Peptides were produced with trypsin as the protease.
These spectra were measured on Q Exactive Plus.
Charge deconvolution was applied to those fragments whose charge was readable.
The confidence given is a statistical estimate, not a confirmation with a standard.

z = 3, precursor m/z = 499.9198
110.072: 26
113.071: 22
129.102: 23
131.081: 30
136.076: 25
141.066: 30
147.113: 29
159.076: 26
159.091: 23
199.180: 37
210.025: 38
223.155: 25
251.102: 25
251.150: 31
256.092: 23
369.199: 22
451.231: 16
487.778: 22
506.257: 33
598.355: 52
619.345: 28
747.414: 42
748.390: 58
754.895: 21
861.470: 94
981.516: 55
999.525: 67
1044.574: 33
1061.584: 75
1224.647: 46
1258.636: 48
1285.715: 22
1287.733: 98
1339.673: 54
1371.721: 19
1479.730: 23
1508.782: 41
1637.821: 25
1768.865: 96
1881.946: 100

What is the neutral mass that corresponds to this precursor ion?
(m/z − 1.00728) × 3 = 1496.738 Da.

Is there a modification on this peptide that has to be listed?
No, none.

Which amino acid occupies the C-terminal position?
Arginine (R).

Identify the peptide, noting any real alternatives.
1. GTDYSILEIHHGR (99%)

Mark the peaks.
imm. H (110.072); a2 (131.081); imm. Y (136.076); b2-H2O (141.066); b2 (159.076); b3-H2O (256.092); y3 (369.199); y8++ (487.778); y4 (506.257); y5 (619.345); y6 (748.390); y7 (861.470); y9 (1061.584); y10 (1224.647); y11 (1339.673)

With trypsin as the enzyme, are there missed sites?
The peptide contains none.

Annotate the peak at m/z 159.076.
The peak at m/z 159.076 is the ion b2, which here means the first 2 residues (GT), charge 1+.